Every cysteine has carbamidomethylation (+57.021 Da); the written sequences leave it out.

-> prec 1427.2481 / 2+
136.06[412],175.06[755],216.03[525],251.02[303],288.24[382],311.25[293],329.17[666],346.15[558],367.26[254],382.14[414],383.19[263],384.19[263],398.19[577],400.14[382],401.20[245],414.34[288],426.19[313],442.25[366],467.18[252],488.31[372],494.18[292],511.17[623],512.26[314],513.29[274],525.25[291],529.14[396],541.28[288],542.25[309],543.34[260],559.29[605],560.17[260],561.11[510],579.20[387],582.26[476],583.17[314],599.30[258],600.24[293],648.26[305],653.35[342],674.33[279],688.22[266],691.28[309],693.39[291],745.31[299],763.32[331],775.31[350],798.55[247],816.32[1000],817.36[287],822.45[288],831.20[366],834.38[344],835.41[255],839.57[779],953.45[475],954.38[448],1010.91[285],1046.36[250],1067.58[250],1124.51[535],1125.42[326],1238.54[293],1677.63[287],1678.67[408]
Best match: YSISQLAAAGLTPQQSLGNHQEASLLR, probability 0.50; or YSLSQLAAAGLTPQQSLGNHQEASLLR, probability 0.50
The sequence fits with Ile and with Leu.
Precursor neutral mass: 2852.482 Da
Marked peaks (top candidate):
175.06 → y1
288.24 → y2
401.20 → y3
488.31 → y4
559.29 → y5
688.22 → y6
953.45 → y8
1067.58 → y9
1124.51 → y10
1677.63 → y15
839.57 → y15^2
1046.36 → y20^2
251.02 → b2
579.20 → b5
763.32 → b7
834.38 → b8
541.28 → y5-H2O
346.15 → b3-H2O
561.11 → b5-H2O
674.33 → b6-H2O
745.31 → b7-H2O
816.32 → y7 or b8-H2O
560.17 → y5 isotope
1125.42 → y10 isotope

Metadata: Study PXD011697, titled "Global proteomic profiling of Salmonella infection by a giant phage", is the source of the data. The sample analysed here came from Salmonella phage SPN3US. Experimental condition: material: cells; medium: M9CA medium with glucose. Protease used: trypsin. Measurements were performed with Orbitrap Fusion Lumos as the instrument. Fragment tolerance: 0.5 m/z.